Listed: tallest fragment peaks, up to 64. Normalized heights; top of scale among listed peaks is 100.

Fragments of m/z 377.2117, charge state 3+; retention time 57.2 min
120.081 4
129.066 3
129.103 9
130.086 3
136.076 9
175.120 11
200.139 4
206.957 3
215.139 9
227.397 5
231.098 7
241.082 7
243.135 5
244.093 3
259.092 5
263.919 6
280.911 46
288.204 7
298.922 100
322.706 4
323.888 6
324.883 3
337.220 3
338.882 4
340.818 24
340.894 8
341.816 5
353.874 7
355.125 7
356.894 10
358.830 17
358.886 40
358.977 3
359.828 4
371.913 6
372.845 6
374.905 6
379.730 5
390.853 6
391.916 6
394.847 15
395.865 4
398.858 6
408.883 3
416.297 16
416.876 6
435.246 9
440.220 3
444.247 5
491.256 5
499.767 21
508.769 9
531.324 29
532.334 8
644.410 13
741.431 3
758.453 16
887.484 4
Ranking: {"LEENLDKLR": 0.99}
Modified residues: none; Precursor mass error: -0.5 ppm; Intensity explained: 29%; Bond coverage: 8 of 8; Taxon: Streptococcus pneumoniae; Order not fixed by the main ion series: none
Assignments:
120.081 4 unassigned
129.066 3 unassigned
129.103 9 unassigned
130.086 3 unassigned
136.076 9 unassigned
175.120 11 y1
200.139 4 y3-NH3^2+
206.957 3 unassigned
215.139 9 a2
227.397 5 unassigned
231.098 7 unassigned
241.082 7 unassigned
243.135 5 b2
244.093 3 unassigned
259.092 5 unassigned
263.919 6 unassigned
280.911 46 unassigned
288.204 7 y2
298.922 100 unassigned
322.706 4 y5^2+
323.888 6 unassigned
324.883 3 unassigned
337.220 3 unassigned
338.882 4 unassigned
340.818 24 unassigned
340.894 8 unassigned
341.816 5 unassigned
353.874 7 unassigned
355.125 7 unassigned
356.894 10 unassigned
358.830 17 unassigned
358.886 40 unassigned
358.977 3 unassigned
359.828 4 unassigned
371.913 6 unassigned
372.845 6 unassigned
374.905 6 unassigned
379.730 5 y6^2+
390.853 6 unassigned
391.916 6 unassigned
394.847 15 unassigned
395.865 4 unassigned
398.858 6 unassigned
408.883 3 unassigned
416.297 16 y3
416.876 6 unassigned
435.246 9 y7-H2O^2+
440.220 3 unassigned
444.247 5 y7^2+
491.256 5 unassigned
499.767 21 y8-H2O^2+
508.769 9 y8^2+
531.324 29 y4
532.334 8 unassigned
644.410 13 y5
741.431 3 y6-NH3
758.453 16 y6
887.484 4 y7

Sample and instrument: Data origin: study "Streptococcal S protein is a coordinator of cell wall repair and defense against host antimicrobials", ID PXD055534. The origin of the sample is Streptococcus pneumoniae D39. Experimental condition: strain: D39; material: cell lysate; medium: C+Y medium; time: exponential phase (OD600 0.2); extract: GFP-Trap pull-down. Protein cleavage by trypsin. Acquisition instrument: Orbitrap Exploris 480.